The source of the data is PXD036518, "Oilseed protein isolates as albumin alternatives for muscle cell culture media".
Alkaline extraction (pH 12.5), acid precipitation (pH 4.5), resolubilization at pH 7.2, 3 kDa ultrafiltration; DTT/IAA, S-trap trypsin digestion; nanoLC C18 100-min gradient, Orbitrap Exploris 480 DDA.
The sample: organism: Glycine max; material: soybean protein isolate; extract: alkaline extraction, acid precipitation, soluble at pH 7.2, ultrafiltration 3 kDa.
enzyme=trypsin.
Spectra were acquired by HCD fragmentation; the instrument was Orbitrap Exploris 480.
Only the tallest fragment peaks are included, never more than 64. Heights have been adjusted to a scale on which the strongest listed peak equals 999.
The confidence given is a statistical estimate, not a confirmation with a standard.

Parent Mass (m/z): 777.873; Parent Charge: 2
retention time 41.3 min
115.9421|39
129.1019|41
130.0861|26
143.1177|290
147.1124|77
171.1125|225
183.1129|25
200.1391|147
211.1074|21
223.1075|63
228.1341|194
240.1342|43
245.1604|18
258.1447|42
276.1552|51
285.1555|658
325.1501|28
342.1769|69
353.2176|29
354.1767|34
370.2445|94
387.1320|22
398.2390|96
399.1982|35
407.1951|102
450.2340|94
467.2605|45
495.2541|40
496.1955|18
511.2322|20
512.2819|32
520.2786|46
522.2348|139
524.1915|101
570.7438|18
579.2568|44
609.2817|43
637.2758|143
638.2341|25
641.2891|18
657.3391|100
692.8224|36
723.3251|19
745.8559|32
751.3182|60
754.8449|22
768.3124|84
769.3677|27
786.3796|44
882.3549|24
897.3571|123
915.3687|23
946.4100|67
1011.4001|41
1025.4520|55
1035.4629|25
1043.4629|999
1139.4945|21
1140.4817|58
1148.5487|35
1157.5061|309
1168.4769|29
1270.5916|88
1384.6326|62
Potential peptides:
1. GINLNPC[Carbamidomethyl]EHIMEK | 99%
Modified residues: carbamidomethylation on C7
Elemental formula: C65H107N19O21S2
Monoisotopic mass: 1553.7330 Da
Intensity explained: 83%
Bond coverage: 11 of 12
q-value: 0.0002
Precursor neutral mass: 1553.731 Da
Matched peaks:
1043.46  y8
285.16  b3
1157.51  y9
143.12  a2
171.11  b2
228.13  internal-IN
200.14  internal-IN-CO
637.28  internal-PC[Carbamidomethyl]EHI
522.23  y8++
407.20  y3
524.19  internal-PC[Carbamidomethyl]EH
657.34  y5
398.24  b4
370.24  a4
1270.59  y10
768.31  internal-PC[Carbamidomethyl]EHIM
147.11  y1
342.18  internal-NLN
946.41  y7
1384.63  y11
1140.48  y9-NH3
1025.45  y8-H2O
276.16  y2
520.28  y4
786.38  y6
579.26  y9++
258.14  y2-H2O
129.10  y1-H2O
495.25  b5-NH3
692.82  y11++
1148.55  b10
512.28  b5
769.37  b7
130.09  y1-NH3
1035.46  b9
387.13  internal-PC[Carbamidomethyl]E
1139.49  y9-H2O
511.23  internal-EHIM
570.74  y9-NH3++